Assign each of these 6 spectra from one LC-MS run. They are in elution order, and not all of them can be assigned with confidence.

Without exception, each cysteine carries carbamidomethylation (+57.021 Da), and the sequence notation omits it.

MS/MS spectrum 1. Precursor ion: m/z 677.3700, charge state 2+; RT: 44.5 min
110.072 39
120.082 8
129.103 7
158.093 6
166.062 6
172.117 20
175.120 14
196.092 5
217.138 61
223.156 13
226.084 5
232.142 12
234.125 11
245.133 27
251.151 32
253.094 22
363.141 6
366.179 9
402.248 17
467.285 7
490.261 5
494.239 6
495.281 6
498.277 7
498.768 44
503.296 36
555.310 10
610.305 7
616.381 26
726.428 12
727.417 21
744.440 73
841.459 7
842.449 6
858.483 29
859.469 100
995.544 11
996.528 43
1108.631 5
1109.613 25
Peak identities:
175.120	y1
232.142	y2
402.248	y4
503.296	y5
616.381	y6
744.440	y7
859.469	y8
996.528	y9
498.768	y9(2+)
1109.613	y10
555.310	y10(2+)
245.133	b2
495.281	b4
610.305	b5
158.093	y1-NH3
726.428	y7-H2O
727.417	y7-NH3
841.459	y8-H2O
842.449	y8-NH3
217.138	a2
467.285	a4
223.156	int LH-CO
251.151	int LH
253.094	int HN[Deamidated]
366.179	int LHN[Deamidated]
494.239	int LHN[Deamidated]Q
110.072	H immonium
Sequence: MILHN[Deamidated]QITGIGR
Conf.: 0.99
Alternatives: none found
Modifications: deamidation on N5; Calculated mass: 1352.7235 Da; Taxon: Homo sapiens; Observed mass: 1352.725 Da

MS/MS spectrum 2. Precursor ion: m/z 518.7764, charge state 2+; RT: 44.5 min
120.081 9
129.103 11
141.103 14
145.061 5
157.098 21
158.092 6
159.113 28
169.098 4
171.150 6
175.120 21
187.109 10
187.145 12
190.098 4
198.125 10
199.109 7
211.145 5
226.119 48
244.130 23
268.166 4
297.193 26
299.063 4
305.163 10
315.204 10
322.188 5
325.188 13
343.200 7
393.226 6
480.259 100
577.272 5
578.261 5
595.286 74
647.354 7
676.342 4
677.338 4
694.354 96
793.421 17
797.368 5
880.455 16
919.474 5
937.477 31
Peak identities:
175.120	y1
322.188	y2
393.226	y3
480.259	y4
595.286	y5
694.354	y6
793.421	y7
880.455	y8
937.477	y9
157.098	b2
244.130	b3
343.200	b4
158.092	y1-NH3
305.163	y2-NH3
577.272	y5-H2O
578.261	y5-NH3
676.342	y6-H2O
919.474	y9-H2O
226.119	b3-H2O
325.188	b4-H2O
129.103	a2
315.204	a4
145.061	int GS
159.113	int SV-CO
169.098	int SV-H2O
187.109	int SV
120.081	F immonium
Sequence: VGSVVDSAFR
Conf.: 0.99
Alternatives: none found
Modifications: none; Calculated mass: 1035.5349 Da; Taxon: Homo sapiens; Observed mass: 1035.538 Da

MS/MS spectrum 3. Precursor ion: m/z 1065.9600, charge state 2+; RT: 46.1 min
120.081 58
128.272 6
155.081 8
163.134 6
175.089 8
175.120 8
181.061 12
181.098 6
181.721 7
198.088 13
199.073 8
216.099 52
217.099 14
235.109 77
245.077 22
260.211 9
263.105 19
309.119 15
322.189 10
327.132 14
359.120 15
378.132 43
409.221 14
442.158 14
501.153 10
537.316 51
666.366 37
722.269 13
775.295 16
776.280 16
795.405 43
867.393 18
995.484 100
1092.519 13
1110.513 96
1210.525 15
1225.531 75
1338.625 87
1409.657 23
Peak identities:
537.316	y4
666.366	y5
795.405	y6
995.484	y8
1110.513	y9
1225.531	y10
1338.625	y11
1409.657	y12
263.105	b2
378.132	b3
722.269	b6
775.295	b7-H2O
776.280	b7-NH3
235.109	a2
198.088	int NT-H2O
216.099	int NT
245.077	int DE
359.120	int DEN
120.081	F immonium
Sequence: DFDENTALDDAEEESFRK
Conf.: 0.99
Alternatives: none found
Modifications: none; Calculated mass: 2129.9025 Da; Taxon: Homo sapiens; Observed mass: 2129.905 Da

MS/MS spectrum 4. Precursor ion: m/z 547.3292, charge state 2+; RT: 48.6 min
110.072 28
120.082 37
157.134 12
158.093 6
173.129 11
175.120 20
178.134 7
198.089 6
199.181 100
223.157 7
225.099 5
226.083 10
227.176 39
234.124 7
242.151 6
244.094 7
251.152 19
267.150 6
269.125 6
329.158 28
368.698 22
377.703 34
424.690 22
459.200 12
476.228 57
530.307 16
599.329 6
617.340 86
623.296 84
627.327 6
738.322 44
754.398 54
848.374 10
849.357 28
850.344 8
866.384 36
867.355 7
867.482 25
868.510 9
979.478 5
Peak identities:
175.120	y1
530.307	y4
617.340	y5
754.398	y6
377.703	y6(2+)
867.482	y7
227.176	b2
158.093	y1-NH3
599.329	y5-H2O
368.698	y6-H2O(2+)
199.181	a2
223.157	int LH-CO
225.099	int HS
242.151	int QL
251.152	int LH
110.072	H immonium
Sequence: LLLHSNQLR
Conf.: 0.99
Alternatives: none found
Modifications: none; Calculated mass: 1092.6404 Da; Taxon: Homo sapiens; Observed mass: 1092.644 Da

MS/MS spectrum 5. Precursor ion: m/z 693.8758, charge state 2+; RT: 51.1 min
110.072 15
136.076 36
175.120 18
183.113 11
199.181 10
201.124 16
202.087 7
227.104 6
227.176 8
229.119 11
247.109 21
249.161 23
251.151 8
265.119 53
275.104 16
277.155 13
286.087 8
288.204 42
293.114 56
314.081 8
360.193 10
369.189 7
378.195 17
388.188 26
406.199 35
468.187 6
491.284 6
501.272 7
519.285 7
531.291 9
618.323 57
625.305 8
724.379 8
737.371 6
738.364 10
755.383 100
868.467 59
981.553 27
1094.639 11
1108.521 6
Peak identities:
175.120	y1
288.204	y2
531.291	y4
618.323	y5
755.383	y6
378.195	y6(2+)
868.467	y7
981.553	y8
491.284	y8(2+)
1094.639	y9
293.114	b2
406.199	b3
519.285	b4
737.371	y6-H2O
369.189	y6-H2O(2+)
275.104	b2-H2O
388.188	b3-H2O
501.272	b4-H2O
265.119	a2
199.181	int LL-CO
227.176	int LL
249.161	int YL-CO
251.151	int LH
277.155	int YL
468.187	int HSNQ[Deamidated]
110.072	H immonium
136.076	Y immonium
Sequence: EYLLLHSNQ[Deamidated]LR
Conf.: 0.80
Alternatives: EYLLLHSN[Deamidated]QLR [0.20]
Localization is not certain.
Taxon: Homo sapiens; Observed mass: 1385.737 Da

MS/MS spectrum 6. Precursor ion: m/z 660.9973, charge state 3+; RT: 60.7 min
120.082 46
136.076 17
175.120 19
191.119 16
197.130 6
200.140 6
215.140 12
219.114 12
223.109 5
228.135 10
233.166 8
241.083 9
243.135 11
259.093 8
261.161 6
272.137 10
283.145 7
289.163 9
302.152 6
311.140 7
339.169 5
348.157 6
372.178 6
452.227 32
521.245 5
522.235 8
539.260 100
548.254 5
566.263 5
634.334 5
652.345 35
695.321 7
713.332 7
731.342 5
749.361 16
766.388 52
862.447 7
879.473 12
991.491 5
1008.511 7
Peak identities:
175.120	y1
289.163	y2
452.227	y3
539.260	y4
652.345	y5
766.388	y6
879.473	y7
1008.511	y8
219.114	b2
731.342	b6
272.137	y2-NH3
521.245	y4-H2O
522.235	y4-NH3
634.334	y5-H2O
749.361	y6-NH3
862.447	y7-NH3
991.491	y8-NH3
302.152	b3-H2O
566.263	b5-H2O
713.332	b6-H2O
191.119	a2
200.140	int LN-CO
215.140	int LE-CO
228.135	int LN
233.166	int FL-CO
241.083	int EE-H2O
243.135	int LE
259.093	int EE
261.161	int FL
283.145	int YF-CO
311.140	int YF
372.178	int LEE
120.082	F immonium
136.076	Y immonium
Sequence: FATTYFLEELNLSYNR
Conf.: 0.99
Alternatives: none found
Modifications: none; Calculated mass: 1979.9629 Da; Taxon: Homo sapiens; Observed mass: 1979.970 Da

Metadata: Organism(s): Homo sapiens. MS/MS fragmentation: HCD.